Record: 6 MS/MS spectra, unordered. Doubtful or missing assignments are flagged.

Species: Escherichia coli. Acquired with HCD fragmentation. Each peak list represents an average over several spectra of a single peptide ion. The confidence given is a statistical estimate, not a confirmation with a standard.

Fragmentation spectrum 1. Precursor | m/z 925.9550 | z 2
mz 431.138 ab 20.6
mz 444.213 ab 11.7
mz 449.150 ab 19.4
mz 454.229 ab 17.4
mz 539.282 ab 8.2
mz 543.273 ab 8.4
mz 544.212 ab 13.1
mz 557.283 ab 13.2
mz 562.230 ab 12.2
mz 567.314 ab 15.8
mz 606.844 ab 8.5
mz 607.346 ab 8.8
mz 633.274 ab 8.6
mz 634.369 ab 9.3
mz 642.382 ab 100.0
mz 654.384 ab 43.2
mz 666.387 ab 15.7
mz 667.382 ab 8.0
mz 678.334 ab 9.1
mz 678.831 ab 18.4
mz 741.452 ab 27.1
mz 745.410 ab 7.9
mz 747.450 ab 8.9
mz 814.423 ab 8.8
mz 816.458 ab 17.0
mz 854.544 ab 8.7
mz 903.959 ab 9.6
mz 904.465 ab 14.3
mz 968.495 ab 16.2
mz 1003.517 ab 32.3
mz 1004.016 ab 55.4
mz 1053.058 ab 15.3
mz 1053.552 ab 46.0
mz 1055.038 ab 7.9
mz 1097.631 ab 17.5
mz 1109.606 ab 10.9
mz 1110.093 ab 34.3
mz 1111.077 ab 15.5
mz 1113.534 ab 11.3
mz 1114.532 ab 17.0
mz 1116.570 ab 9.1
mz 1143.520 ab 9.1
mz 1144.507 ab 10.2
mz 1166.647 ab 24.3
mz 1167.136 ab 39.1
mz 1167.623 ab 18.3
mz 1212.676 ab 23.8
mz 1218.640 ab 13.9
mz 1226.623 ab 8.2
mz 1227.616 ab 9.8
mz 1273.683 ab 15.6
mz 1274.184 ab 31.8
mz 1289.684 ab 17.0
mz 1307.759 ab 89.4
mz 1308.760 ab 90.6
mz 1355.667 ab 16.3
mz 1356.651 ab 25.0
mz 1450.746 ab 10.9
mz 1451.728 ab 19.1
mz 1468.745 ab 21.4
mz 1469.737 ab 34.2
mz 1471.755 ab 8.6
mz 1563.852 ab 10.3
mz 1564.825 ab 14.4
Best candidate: C[Pyro-carbamidomethyl]GFTLANEEVINLLM[Oxidation]K - 90%
Ion assignments: 431.138 b4-H2O; 449.150 b4; 544.212 b5-H2O; 562.230 b5; 633.274 b6; 634.369 y5; 747.450 y6; 1218.640 y10; 1289.684 y11

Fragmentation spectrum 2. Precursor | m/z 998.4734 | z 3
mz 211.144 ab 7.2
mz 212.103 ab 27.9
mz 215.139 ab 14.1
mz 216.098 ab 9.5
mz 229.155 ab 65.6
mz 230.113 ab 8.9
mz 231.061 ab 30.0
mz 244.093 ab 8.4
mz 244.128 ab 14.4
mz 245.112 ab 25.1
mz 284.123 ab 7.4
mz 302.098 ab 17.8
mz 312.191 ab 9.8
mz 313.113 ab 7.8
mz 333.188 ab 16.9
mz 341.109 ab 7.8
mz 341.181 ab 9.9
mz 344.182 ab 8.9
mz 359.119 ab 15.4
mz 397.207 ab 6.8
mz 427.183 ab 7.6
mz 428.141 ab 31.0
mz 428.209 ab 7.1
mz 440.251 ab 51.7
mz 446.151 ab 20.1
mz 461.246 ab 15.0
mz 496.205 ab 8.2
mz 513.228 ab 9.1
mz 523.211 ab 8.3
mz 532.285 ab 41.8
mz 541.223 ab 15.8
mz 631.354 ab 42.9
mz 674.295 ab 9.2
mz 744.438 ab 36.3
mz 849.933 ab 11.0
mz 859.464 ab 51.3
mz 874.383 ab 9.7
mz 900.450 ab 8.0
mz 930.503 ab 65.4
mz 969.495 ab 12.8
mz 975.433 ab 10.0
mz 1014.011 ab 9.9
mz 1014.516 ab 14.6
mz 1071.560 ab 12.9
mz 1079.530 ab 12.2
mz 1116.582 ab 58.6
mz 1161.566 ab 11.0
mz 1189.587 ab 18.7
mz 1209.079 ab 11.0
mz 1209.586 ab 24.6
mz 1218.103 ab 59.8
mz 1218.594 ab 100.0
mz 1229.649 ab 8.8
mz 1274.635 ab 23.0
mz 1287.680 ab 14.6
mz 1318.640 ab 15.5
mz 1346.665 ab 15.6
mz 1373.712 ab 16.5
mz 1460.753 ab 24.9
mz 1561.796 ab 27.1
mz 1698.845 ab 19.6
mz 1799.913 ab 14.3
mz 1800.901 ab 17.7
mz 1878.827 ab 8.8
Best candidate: DDAGSLGGYMNLTHTSSGLWADIVAQGTR - 99%
Ion assignments: 215.139 LT internal; 216.098 AGS internal; 231.061 b2; 244.093 DAG internal; 302.098 b3; 333.188 y3; 341.109 b4-H2O; 359.119 b4; 428.141 b5-H2O; 446.151 b5; 461.246 y4; 532.285 y5; 541.223 b6-H2O; 631.354 y6; 744.438 y7; 849.933 y16^2; 859.464 y8; 900.450 y17^2; 930.503 y9; 1014.011 y19^2; 1014.516 y19^2 M+1; 1079.530 y20^2; 1116.582 y10; 1189.587 y22^2; 1209.079 y23-H2O^2; 1209.586 y23-NH3^2; 1218.103 y23^2; 1218.594 y23^2 M+1; 1229.649 y11; 1274.635 y24^2; 1346.665 y26^2; 1373.712 y13; 1460.753 y14; 1561.796 y15; 1698.845 y16; 1799.913 y17; 1800.901 y17 M+1

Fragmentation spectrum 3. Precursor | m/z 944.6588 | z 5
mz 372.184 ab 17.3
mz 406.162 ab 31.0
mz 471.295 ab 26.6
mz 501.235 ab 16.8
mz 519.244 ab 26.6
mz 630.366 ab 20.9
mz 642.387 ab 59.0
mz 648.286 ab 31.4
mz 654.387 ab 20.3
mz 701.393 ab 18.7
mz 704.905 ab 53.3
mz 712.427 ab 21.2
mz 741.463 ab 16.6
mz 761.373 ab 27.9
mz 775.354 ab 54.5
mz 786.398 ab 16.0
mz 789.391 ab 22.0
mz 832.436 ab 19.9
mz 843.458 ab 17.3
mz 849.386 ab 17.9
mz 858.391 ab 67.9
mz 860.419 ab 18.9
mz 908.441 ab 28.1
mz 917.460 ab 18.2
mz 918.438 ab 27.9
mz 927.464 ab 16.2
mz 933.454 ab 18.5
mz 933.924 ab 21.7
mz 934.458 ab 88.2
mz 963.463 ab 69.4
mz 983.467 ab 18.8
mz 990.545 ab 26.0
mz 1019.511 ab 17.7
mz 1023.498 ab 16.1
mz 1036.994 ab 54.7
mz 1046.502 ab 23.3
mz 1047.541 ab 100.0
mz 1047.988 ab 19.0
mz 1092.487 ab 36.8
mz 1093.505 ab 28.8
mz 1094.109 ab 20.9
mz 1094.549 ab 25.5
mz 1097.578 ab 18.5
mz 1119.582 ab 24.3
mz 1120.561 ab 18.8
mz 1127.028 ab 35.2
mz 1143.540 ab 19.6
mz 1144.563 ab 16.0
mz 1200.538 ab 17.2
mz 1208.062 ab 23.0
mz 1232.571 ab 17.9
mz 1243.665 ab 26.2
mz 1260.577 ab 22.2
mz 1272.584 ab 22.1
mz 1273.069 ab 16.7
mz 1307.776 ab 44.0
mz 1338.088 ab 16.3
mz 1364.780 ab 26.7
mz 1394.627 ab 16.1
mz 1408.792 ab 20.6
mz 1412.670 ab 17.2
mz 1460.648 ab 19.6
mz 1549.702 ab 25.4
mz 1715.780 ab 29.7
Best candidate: AVHPLTGEEIPVWAANFVLMEYGTGAVM[Oxidation]AVPGHDQRDYEFASK - 90%
Ion assignments: 775.354 y13^2; 786.398 b15^2; 843.458 b16^2; 860.419 y15^2; 908.441 b17-NH3^2; 933.924 y16^2; 934.458 b9; 983.467 y17^2; 1047.541 b10; 1143.540 y9; 1144.563 b11; 1208.062 y22^2; 1243.665 b12; 1272.584 y23^2; 1273.069 y23^2 M+1; 1338.088 y24^2; 1394.627 y25^2; 1549.702 y13

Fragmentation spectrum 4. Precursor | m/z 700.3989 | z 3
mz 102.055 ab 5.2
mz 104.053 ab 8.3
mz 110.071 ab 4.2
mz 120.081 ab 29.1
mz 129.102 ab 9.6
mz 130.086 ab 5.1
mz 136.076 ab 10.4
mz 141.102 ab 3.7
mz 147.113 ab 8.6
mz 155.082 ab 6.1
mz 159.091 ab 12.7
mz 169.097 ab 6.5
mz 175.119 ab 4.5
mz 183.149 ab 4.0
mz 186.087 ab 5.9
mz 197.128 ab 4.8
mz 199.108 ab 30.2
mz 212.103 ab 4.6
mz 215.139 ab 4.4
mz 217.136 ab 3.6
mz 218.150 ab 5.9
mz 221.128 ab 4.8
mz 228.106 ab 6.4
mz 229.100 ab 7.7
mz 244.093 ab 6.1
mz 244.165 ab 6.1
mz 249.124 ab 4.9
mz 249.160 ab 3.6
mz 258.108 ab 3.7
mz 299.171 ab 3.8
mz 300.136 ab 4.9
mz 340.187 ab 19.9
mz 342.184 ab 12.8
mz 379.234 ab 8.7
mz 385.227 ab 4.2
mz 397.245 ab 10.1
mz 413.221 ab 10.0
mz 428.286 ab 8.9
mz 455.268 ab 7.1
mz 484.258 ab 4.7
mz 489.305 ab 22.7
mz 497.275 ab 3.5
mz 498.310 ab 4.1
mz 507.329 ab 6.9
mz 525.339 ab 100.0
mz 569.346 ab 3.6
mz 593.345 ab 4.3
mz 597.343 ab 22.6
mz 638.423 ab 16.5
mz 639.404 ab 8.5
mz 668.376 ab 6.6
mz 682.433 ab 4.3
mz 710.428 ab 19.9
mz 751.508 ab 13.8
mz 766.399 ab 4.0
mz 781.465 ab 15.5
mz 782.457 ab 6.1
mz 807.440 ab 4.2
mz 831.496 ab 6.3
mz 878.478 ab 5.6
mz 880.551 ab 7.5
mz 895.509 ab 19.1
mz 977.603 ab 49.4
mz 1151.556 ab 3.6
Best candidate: APMILALAN[Deamidated]PEPEILPPLAK - 99%
Ion assignments: 102.055 E immonium; 104.053 M immonium; 129.102 y1-H2O; 130.086 y1-NH3; 141.102 a2; 147.113 y1; 169.097 b2; 218.150 y2; 229.100 PM internal; 300.136 b3; 340.187 PEI internal; 342.184 PMI internal; 379.234 PPLA internal; 385.227 a4; 413.221 b4; 428.286 y4; 455.268 PMIL internal; 489.305 y9^2; 525.339 y5; 569.346 a6; 593.345 y11-H2O^2; 597.343 b6; 638.423 y6; 682.433 a7; 710.428 b7; 751.508 y7; 781.465 b8; 782.457 b8 M+1; 878.478 b9-H2O; 880.551 y8; 977.603 y9

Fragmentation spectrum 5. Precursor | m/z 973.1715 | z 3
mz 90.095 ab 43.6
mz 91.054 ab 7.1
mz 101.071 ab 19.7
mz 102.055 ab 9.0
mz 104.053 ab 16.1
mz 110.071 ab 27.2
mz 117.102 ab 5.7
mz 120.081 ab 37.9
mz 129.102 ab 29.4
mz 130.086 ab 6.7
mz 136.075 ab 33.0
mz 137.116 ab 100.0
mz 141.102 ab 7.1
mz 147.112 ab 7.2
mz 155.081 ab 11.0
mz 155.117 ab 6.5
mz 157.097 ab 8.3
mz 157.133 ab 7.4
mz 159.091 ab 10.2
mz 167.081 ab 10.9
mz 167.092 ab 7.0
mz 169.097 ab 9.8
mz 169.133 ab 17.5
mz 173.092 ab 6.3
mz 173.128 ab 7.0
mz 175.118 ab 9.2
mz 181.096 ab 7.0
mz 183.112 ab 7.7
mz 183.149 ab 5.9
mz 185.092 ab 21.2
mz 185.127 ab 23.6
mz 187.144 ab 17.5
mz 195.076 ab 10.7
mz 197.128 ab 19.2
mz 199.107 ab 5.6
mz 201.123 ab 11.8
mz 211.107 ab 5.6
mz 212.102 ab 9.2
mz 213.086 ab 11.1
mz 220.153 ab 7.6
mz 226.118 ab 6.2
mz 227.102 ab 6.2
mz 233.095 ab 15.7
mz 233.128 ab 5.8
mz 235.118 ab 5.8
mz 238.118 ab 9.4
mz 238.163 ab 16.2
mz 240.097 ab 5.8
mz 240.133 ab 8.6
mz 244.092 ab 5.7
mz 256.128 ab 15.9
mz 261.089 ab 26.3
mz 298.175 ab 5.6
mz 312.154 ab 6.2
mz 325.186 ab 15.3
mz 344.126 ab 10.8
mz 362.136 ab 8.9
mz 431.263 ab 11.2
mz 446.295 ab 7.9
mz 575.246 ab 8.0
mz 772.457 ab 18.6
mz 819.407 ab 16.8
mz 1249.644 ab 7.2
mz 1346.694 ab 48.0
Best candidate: ATTITSGGTPVQIDN[Deamidated]TAGSATAN[Deamidated]LGAVSLVK - 60%
Ion assignments: 101.071 Q immonium; 129.102 y1-H2O; 130.086 y1-NH3; 147.112 y1; 155.081 b2-H2O; 173.092 b2; 256.128 b3-H2O; 446.295 y4

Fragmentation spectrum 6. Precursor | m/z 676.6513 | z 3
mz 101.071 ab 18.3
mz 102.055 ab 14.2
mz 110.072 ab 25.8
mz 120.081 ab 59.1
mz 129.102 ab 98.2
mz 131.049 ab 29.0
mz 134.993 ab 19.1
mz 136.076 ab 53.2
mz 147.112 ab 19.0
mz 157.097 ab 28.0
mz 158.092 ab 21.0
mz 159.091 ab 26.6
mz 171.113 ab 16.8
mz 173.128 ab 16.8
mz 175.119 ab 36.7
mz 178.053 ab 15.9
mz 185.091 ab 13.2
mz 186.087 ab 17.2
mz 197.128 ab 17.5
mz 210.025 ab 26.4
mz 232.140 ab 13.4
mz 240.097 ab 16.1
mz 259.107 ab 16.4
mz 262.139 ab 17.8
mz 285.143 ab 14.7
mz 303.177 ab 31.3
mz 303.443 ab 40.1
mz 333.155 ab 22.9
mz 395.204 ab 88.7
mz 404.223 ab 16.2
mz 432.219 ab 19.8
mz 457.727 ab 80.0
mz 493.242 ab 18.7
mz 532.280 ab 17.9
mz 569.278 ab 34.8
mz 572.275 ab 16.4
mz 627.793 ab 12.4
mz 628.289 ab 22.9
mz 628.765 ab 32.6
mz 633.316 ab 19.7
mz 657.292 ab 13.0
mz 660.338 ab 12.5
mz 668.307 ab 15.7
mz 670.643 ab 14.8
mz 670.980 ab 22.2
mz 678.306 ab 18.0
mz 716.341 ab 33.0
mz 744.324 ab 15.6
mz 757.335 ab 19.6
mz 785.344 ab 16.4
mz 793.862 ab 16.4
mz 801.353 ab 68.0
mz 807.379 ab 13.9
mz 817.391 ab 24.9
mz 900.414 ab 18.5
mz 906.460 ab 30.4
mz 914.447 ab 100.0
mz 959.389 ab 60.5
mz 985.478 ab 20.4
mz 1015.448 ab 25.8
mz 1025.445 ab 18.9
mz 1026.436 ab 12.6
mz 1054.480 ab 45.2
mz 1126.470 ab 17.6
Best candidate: C[Pyro-carbamidomethyl]GIKWEQGTAPTFHEQR - 99%
Ion assignments: 101.071 Q immonium; 102.055 E immonium; 110.072 H immonium; 120.081 F immonium; 158.092 y1-NH3; 159.091 W immonium; 171.113 GI internal; 175.119 y1; 186.087 QG internal; 285.143 y4^2; 303.177 y2; 432.219 y3; 457.727 y7^2; 493.242 y8^2; 569.278 y4; 572.275 y10^2; 627.793 y11-NH3^2; 628.289 b5; 670.643 p-H2O^3; 670.980 p-NH3^3; 716.341 y5; 757.335 b6; 785.344 y13-NH3^2; 793.862 y13^2; 817.391 y6; 914.447 y7; 985.478 y8; 1025.445 b9-H2O; 1026.436 b9-NH3